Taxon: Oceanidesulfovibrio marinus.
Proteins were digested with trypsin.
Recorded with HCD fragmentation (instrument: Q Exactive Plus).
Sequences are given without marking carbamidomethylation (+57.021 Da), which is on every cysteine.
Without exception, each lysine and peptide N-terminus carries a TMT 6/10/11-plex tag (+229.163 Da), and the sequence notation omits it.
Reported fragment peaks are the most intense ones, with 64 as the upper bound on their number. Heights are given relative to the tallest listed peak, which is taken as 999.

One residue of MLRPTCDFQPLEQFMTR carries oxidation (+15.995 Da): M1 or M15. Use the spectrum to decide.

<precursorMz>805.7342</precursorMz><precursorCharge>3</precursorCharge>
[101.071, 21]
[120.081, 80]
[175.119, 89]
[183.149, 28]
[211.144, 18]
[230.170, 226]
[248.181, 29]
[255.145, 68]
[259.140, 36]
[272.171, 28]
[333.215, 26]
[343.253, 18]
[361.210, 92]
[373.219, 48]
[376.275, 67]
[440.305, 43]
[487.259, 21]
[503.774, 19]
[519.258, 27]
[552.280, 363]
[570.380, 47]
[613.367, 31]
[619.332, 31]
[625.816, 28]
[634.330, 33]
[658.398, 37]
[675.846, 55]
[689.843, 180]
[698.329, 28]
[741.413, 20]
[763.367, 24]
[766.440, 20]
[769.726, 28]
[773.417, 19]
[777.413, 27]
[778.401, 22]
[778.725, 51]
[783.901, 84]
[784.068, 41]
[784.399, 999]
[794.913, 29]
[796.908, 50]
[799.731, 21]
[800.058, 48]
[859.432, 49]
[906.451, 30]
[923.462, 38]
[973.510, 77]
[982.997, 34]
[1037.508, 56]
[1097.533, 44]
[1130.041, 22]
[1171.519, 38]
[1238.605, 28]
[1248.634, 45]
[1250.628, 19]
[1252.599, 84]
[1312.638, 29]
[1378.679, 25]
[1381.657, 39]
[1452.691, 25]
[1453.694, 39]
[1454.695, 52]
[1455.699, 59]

Modification site M15, peptide MLRPTCDFQPLEQFM(ox)TR. Localization to M15 is in line with b1 at 361.210, b7++ at 552.280 and b9++ at 689.843; localization to M1 is not.

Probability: 0.99
What each peak is: y1 +R (175.119); y5 (698.329); y8 +PLE (1037.508); y8++ (519.258); y10 +FQ (1312.638); b1 +M (361.210); b7++ (552.280); b8 +F (1250.628); b8++ (625.816); b9 +Q (1378.679); b9++ (689.843); b11++ +PL (794.913); b12++ +E (859.432); b13++ +Q (923.462); y2-NH3 (259.140); y5-CH4SO (634.330); y6-CH4SO (763.367); y8-CH4SO (973.510); y8-CH4SO++ (487.259); y10-CH4SO (1248.634); b3-NH3 (613.367); a1 (333.215); parent-CH4SO+++ (784.399); parent-H2O+++ (799.731); parent-NH3+++ (800.058); imm. Q (101.071); imm. F (120.081); tag ion (230.170)